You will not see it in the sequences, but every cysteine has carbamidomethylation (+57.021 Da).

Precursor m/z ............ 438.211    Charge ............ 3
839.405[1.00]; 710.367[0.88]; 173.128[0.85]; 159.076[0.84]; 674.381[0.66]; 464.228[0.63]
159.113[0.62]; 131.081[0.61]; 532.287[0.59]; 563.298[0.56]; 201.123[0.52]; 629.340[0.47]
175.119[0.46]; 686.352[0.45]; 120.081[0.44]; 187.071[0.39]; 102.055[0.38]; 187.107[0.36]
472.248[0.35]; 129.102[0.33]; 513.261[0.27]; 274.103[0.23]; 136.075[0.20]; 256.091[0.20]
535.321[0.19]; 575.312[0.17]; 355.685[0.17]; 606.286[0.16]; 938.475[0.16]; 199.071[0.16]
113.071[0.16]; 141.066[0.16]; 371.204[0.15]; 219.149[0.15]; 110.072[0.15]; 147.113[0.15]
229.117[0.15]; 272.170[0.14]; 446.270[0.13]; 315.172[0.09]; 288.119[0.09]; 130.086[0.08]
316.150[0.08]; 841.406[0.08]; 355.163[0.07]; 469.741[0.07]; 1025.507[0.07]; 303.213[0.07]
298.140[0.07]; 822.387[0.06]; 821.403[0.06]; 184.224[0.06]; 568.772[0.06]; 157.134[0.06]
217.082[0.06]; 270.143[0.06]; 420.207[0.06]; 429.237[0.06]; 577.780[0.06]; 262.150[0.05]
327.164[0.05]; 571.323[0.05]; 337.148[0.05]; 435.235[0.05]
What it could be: unidentified

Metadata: Material from Homo sapiens was analysed. Sample details: material: depleted plasma; time: baseline; treatment: none (pre-treatment); clinical group: axial spondyloarthritis, non-responder. Proteolysis was carried out with trypsin. Which instrument? Q Exactive HF.